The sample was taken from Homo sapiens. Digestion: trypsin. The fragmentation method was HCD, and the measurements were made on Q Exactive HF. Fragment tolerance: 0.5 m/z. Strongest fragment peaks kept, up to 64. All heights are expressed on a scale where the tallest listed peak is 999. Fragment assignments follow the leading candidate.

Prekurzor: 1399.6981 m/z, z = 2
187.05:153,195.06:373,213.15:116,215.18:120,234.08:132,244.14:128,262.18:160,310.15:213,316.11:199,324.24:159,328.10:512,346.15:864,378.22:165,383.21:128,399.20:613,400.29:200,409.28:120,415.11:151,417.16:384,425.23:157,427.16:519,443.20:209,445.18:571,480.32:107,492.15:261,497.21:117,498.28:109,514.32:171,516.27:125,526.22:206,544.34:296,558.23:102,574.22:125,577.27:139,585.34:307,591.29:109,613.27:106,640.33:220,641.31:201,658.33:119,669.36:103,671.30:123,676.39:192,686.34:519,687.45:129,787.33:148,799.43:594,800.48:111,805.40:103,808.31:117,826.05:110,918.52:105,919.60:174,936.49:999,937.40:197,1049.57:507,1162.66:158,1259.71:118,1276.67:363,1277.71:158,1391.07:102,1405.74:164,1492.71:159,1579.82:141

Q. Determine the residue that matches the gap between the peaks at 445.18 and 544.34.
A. Delta = 99.16; match: valine (V) (residue mass 99.07).

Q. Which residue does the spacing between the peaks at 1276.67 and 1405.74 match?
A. The gap comes to 129.07. The residue that fits is glutamate (E), residue mass 129.04.

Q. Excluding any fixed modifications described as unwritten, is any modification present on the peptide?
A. Nope.

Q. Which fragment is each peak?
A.
936.49,y(8)
346.15,b(3)
799.43,y(7)
445.18,b(4)
427.16,b(4)-H2O
686.34,y(6)
328.10,b(3)-H2O
1049.57,y(9)
417.16,a(4)
1276.67,y(11)
585.34,y(5)
544.34,b(5)
640.33,b(6)-H2O
526.22,b(5)-H2O
400.29,y(3)
937.40,y(8) 13C
514.32,y(4)
1405.74,y(12)
1492.71,y(13)
1162.66,y(10)
1277.71,y(11) 13C
787.33,b(7)-H2O
1579.82,y(14)
687.45,y(6) 13C
383.21,y(3)-NH3
244.14,y(2)
516.27,a(5)
658.33,b(6)
1259.71,y(11)-NH3
497.21,y(4)-NH3
213.15,b(2)-H2O
800.48,y(7) 13C
826.05,y(15) 2+
918.52,y(8)-H2O
805.40,b(7)
669.36,y(6)-NH3

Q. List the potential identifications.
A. ETDVVNFDDIASSENLLHLTANRPK (99%)